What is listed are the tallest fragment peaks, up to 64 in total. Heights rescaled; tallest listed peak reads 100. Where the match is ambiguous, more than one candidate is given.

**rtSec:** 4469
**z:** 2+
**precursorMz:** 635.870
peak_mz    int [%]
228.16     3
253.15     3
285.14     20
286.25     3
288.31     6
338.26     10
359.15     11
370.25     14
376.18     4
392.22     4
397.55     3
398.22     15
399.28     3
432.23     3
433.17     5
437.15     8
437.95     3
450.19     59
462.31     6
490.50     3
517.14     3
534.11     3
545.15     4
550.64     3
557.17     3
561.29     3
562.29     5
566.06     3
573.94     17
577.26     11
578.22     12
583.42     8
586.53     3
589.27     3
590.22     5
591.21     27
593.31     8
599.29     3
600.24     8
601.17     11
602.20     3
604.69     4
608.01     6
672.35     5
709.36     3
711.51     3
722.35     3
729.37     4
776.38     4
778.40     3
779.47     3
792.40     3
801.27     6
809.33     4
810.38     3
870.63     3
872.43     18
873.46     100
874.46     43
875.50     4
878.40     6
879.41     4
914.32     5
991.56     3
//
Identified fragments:
873.46,y8
874.46,y8 M+1
285.14,b3
398.22,b4
370.25,a4
462.31,y4
809.33,b8
776.38,y7
991.56,a10
792.40,b8-NH3
399.28,b4 M+1
Suggested sequence: GINIPADQPITK[Label:2H(4)], 0.99
Modifications: a SILAC label on K12; Molecular formula: C56H91[2H]4N15O18; Share of listed intensity explained: 38%; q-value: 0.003; Organism: Homo sapiens; Precursor neutral mass: 1269.725 Da; Residues the ladder does not order: G1-N3, A6-Q8, P9-K12

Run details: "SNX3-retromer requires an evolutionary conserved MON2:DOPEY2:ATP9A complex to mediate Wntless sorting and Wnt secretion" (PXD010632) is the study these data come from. Sample origin: Homo sapiens. enzyme=trypsin. Fragmentation by CID; spectra measured on LTQ Orbitrap Velos. MS2 resolution: low (0.5 m/z tolerance).